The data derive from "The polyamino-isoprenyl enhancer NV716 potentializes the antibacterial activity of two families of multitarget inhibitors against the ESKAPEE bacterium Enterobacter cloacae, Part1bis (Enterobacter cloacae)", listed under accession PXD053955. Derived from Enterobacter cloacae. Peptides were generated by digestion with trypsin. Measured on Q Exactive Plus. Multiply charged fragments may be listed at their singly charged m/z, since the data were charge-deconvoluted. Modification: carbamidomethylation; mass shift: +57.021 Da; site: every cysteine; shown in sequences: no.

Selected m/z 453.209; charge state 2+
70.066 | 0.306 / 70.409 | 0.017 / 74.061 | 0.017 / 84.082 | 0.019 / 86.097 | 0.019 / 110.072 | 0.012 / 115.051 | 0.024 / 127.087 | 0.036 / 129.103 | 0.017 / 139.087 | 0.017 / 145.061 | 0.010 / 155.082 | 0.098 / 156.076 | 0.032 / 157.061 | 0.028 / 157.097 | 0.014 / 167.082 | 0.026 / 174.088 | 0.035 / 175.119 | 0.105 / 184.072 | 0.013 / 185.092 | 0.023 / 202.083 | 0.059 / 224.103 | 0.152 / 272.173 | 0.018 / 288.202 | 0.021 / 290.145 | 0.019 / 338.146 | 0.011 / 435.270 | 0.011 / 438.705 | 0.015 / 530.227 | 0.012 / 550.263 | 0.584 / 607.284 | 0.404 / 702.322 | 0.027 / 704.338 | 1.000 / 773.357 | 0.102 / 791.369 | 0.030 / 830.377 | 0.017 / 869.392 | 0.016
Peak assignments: 175.12 = y(1) +R, 290.15 = y(2) +D, 550.26 = y(4) +PY, 607.28 = y(5) +G, 704.34 = y(6) +P, 791.37 = y(7) +S, 115.05 = b(2) +GG, 202.08 = b(3) +S, 773.36 = y(7)-H2O, 830.38 = y(8)-H2O, 184.07 = b(3)-H2O, 338.15 = b(5)-H2O, 174.09 = a(3), 127.09 = internal PG-CO, 145.06 = internal GS, 155.08 = internal PG, 157.10 = internal SP-CO, 167.08 = internal SP-H2O, 185.09 = internal SP, 530.23 = internal PGPYD, 70.07 = P immonium
Hits:
1. GGSPGPYDR [99%]
Modifications: none
Molecular formula: C38H56N12O14
Backbone bonds with an ion: 6 of 8
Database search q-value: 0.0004
Protein's organism: Enterobacter cloacae